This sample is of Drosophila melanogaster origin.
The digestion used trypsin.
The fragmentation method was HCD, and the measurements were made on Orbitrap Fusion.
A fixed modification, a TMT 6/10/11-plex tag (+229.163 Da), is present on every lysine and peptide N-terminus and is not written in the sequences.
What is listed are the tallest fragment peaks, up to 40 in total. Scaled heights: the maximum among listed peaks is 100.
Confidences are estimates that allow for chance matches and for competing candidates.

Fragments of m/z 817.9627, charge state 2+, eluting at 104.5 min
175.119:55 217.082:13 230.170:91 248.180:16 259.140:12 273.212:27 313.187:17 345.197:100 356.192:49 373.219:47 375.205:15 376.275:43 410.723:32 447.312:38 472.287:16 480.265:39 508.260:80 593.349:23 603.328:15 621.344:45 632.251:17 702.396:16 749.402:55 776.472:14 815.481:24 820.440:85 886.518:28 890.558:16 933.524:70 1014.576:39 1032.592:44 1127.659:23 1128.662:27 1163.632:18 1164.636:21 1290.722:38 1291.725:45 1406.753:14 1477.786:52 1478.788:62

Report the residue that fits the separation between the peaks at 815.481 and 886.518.
Observed difference: 71.037. Matching residue: alanine (A). Residue mass: 71.037.

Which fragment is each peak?
m/z 175.119: y1+
m/z 230.170: cleaved tag
m/z 259.140: y2-NH3+
m/z 313.187: internal-IQA
m/z 345.197: b1+
m/z 356.192: y3-NH3+
m/z 373.219: y3+
m/z 472.287: y4+
m/z 480.265: a2+
m/z 508.260: b2+
m/z 593.349: a3+
m/z 603.328: y5+
m/z 621.344: b3+
m/z 702.396: y6+
m/z 749.402: b4+
m/z 815.481: y7+
m/z 820.440: b5+
m/z 886.518: y8+
m/z 933.524: b6+
m/z 1014.576: y9+
m/z 1032.592: b7+
m/z 1127.659: y10+
m/z 1128.662: y10+ M+1
m/z 1163.632: b8+
m/z 1164.636: b8+ M+1
m/z 1290.722: y11+
m/z 1291.725: y11+ M+1

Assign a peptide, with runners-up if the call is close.
DYIQALVMVPTR (secure, 99%)

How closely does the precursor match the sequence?
Expected m/z 817.9605; deviation +2.7 ppm.

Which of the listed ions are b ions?
b1, b2, b3, b4, b5, b6, b7 and b8.

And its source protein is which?
ATP-dependent RNA helicase me31b (me31B, P23128), residues 125 to 136.

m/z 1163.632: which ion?
m/z 1163.632 is due to b8+, that is, the first 8 residues (DYIQALVM), charge 1+.